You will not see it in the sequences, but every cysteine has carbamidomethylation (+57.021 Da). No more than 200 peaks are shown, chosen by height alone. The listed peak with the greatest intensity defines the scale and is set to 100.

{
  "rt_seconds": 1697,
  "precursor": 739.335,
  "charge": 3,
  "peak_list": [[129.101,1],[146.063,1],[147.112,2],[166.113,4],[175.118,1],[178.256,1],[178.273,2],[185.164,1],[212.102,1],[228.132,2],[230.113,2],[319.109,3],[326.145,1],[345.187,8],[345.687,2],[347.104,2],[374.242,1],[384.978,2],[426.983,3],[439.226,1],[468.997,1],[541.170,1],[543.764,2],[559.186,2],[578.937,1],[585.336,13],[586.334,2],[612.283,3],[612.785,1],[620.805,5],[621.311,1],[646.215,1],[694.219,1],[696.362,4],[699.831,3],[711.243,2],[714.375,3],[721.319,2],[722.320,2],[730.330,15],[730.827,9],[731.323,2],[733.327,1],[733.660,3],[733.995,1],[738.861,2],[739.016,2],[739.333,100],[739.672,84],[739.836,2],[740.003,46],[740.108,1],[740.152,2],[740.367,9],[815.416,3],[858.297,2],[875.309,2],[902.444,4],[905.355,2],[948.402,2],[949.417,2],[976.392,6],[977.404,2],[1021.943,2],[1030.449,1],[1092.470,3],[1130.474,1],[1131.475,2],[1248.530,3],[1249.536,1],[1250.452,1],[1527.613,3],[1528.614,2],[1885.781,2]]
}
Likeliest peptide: (+42.01)-MERTEESAPGPGGADAASERR - 90%
Modifications: acetylation on the N-terminus; Formula: C87H142N30O36S; Monoisotopic mass: 2214.9924 Da; Matched intensity: 70%; Protein: Multidrug and toxin extrusion protein 1 (Slc47a1, Q8K0H1); Residues: 1-21; Species: Mus musculus; Order taken from the database: M1-E6, P9-G10, P11-D15, A16-E19
Annotation: 146.063 = a1, 166.113 = y2(2+), 175.118 = y1, 212.102 = internal GPG, 230.113 = internal AAS, 345.187 = y6(2+), 345.687 = y6(2+) M+1, 543.764 = y11(2+), 612.283 = y13-NH3(2+), 612.785 = y13-NH3(2+) M+1, 620.805 = y13(2+), 621.311 = y13(2+) M+1, 699.831 = y15(2+), 733.327 = precursor-H2O(3+), 733.660 = precursor-NH3(3+), 733.995 = precursor-NH3(3+) M+1, 739.333 = precursor(3+), 739.672 = precursor(3+) M+1, 740.003 = precursor(3+) M+2, 905.355 = b7, 948.402 = a8, 976.392 = b8, 977.404 = b8 M+1, 1130.474 = b10, 1131.475 = b10 M+1, 1527.613 = b15, 1528.614 = b15 M+1, 1885.781 = b19

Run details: The sample analysed here came from Mus musculus. Experimental condition: material: kidney; time: adult; extract: 80S ribosome (monosome) proteins. Enzyme used for proteolysis: trypsin. These are HCD spectra acquired on Orbitrap Fusion Lumos.